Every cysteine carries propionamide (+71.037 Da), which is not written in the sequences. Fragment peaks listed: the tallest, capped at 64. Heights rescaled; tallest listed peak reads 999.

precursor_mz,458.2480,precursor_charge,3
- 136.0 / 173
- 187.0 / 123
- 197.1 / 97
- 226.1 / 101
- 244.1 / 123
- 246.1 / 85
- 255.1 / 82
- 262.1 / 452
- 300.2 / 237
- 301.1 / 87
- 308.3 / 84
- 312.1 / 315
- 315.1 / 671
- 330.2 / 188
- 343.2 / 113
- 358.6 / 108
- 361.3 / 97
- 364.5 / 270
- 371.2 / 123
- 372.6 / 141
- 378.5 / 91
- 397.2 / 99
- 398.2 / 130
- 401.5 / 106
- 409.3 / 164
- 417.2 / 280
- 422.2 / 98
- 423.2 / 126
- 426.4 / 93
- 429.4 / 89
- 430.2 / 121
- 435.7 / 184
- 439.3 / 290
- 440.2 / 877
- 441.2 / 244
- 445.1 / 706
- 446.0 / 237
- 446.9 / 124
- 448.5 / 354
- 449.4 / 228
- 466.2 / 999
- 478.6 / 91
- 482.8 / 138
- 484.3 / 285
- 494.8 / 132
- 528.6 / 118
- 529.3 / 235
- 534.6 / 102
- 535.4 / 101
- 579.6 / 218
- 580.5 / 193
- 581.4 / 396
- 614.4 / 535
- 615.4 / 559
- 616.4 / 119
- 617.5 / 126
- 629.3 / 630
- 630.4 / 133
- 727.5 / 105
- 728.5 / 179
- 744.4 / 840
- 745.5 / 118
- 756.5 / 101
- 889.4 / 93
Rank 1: ITAVVPYYGYAR - almost certain
Elemental formula: C66H97N15O17 | Theoretical neutral mass: 1371.7187 Da | Error: +2.5 ppm | Bonds covered: 7 of 11 | Order not fixed by the main ion series: I1-V4, A11-R12
Peak labels:
- 136.0 / 173 Imm-Y
- 187.0 / 123 ?
- 197.1 / 97 b2-18
- 226.1 / 101 ?
- 244.1 / 123 ?
- 246.1 / 85 y2
- 255.1 / 82 ?
- 262.1 / 452 ?
- 300.2 / 237 ?
- 301.1 / 87 ?
- 308.3 / 84 ?
- 312.1 / 315 ?
- 315.1 / 671 y5(2+)
- 330.2 / 188 ?
- 343.2 / 113 ?
- 358.6 / 108 ?
- 361.3 / 97 ?
- 364.5 / 270 ?
- 371.2 / 123 ?
- 372.6 / 141 ?
- 378.5 / 91 ?
- 397.2 / 99 y6(2+)
- 398.2 / 130 ?
- 401.5 / 106 ?
- 409.3 / 164 y3
- 417.2 / 280 ?
- 422.2 / 98 ?
- 423.2 / 126 ?
- 426.4 / 93 ?
- 429.4 / 89 ?
- 430.2 / 121 ?
- 435.7 / 184 ?
- 439.3 / 290 ?
- 440.2 / 877 ?
- 441.2 / 244 ?
- 445.1 / 706 y7(2+)
- 446.0 / 237 ?
- 446.9 / 124 ?
- 448.5 / 354 ?
- 449.4 / 228 ?
- 466.2 / 999 y4
- 478.6 / 91 ?
- 482.8 / 138 b9(2+)
- 484.3 / 285 b5
- 494.8 / 132 y8(2+)
- 528.6 / 118 ?
- 529.3 / 235 ?
- 534.6 / 102 ?
- 535.4 / 101 ?
- 579.6 / 218 ?
- 580.5 / 193 ?
- 581.4 / 396 b6
- 614.4 / 535 ?
- 615.4 / 559 ?
- 616.4 / 119 ?
- 617.5 / 126 ?
- 629.3 / 630 y5
- 630.4 / 133 ?
- 727.5 / 105 ?
- 728.5 / 179 ?
- 744.4 / 840 b7
- 745.5 / 118 b7 M+1
- 756.5 / 101 ?
- 889.4 / 93 y7

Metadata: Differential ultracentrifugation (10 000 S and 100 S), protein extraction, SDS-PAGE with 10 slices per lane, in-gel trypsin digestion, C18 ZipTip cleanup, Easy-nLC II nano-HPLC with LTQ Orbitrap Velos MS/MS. Conditions of this sample: run type: fraction series; organism: Methanosaeta and Candidatus Velamenicoccus archaeovorus (enrichment culture); material: cells; medium: methanogenic medium with limonene as carbon source; extract: 10 000 S pellet (10kS cells); fraction: gel slice 02. Digestion protease: trypsin. Acquisition details: instrument LTQ Orbitrap Velos, fragmentation CID. MS2 resolution: low (0.5 m/z tolerance).